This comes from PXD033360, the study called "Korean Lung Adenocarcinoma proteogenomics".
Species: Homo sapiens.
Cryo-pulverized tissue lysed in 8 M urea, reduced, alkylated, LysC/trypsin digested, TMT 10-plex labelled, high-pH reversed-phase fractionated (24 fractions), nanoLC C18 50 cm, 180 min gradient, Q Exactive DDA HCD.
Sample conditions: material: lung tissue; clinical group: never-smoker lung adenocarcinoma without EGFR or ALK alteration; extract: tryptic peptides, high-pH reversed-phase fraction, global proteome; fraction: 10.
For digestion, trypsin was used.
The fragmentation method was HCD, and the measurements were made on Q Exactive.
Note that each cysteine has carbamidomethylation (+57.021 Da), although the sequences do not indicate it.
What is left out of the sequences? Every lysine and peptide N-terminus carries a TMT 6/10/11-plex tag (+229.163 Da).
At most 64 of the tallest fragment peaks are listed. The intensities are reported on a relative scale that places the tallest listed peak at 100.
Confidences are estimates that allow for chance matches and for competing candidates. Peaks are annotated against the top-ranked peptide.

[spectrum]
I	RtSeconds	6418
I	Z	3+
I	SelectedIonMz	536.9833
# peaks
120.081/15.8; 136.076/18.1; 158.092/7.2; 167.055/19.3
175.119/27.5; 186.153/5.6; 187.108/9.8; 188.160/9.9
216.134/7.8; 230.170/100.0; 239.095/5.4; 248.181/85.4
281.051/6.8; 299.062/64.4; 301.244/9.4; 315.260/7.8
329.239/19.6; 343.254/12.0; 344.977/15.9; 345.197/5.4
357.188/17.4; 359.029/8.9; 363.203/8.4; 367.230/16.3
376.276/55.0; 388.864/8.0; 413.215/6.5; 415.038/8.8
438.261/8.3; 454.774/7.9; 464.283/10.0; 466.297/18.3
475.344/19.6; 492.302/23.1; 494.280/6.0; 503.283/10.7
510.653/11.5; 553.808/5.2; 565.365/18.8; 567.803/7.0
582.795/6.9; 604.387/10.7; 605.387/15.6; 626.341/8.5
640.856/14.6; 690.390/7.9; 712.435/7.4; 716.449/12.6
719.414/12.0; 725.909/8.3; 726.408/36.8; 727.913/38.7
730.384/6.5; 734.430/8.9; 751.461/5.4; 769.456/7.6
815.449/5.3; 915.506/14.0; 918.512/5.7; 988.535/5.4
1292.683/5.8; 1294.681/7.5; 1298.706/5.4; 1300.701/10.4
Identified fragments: y1 +K 376.276, y2 +V 475.344, y3 +E 604.387, y4 +D 719.414, y5²⁺ +R 438.261, y8²⁺ +YIE 640.856, b1 +V 329.239, b2 +Y 492.302, b3 +I 605.387, b4 +E 734.430, b6²⁺ +RD 503.283, b7²⁺ +E 567.803, b6-NH3 988.535, b6-H2O²⁺ 494.280, a1 301.244, imm Y 136.076, intact tag 230.170
Assignment: VYIERDEVK (confident, 99%)
Mods: only the fixed ones
Mass error: -0.5 ppm
Share of listed intensity explained: 34%
Cleavages seen: 8 of 8
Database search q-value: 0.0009
Source protein: Histone-lysine N-methyltransferase 2D (KMT2D, O14686)
Protein positions: 5155-5163
Neutral mass: 1607.928 Da